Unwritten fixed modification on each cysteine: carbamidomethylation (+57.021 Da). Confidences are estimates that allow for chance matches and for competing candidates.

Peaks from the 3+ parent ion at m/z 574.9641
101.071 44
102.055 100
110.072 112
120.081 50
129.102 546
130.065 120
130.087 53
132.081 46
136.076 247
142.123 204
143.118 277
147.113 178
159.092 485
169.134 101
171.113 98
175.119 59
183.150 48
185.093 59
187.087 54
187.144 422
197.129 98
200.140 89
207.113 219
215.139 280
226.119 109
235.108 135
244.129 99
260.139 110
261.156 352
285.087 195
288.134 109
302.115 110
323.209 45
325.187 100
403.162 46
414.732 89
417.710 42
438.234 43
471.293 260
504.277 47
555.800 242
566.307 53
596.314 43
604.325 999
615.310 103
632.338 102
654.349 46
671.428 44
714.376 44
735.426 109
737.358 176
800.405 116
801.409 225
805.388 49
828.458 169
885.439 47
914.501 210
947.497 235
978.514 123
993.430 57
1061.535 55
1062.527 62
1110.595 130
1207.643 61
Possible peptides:
- ITWDPPKDNGGAPINK (very high, 99%)
Precursor error: -1.9 ppm
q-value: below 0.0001
From protein: Fibronectin type-III domain-containing protein 3A (Fndc3a, Q8BX90)
Protein's organism: Mus musculus
Neutral mass: 1721.870 Da
Order taken from the database: I1-T2, W3-D4, P6-K7, D8-A12, P13-I14
Fragment ions:
m/z 147.113: y1+
m/z 261.156: y2+
m/z 471.293: y4+
m/z 885.439: y9+
m/z 1110.595: y11+
m/z 555.800: y11++
m/z 1207.643: y12+
m/z 604.325: y12++
m/z 215.139: b2+
m/z 129.102: y1-H2O+
m/z 130.087: y1-NH3+
m/z 244.129: y2-NH3+
m/z 197.129: b2-H2O+
m/z 187.144: a2+
m/z 226.119: int. GAP
m/z 260.139: int. TW-CO
m/z 288.134: int. TW
m/z 302.115: int. WD
m/z 323.209: int. PPK
m/z 325.187: int. PIN
m/z 403.162: int. TWD
m/z 438.234: int. DPPK
m/z 159.092: imm. W

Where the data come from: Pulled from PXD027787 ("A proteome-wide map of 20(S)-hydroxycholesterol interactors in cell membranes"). The biological material was derived from Mus musculus. Proteins were subjected to digestion with trypsin. Fragmentation technique: HCD.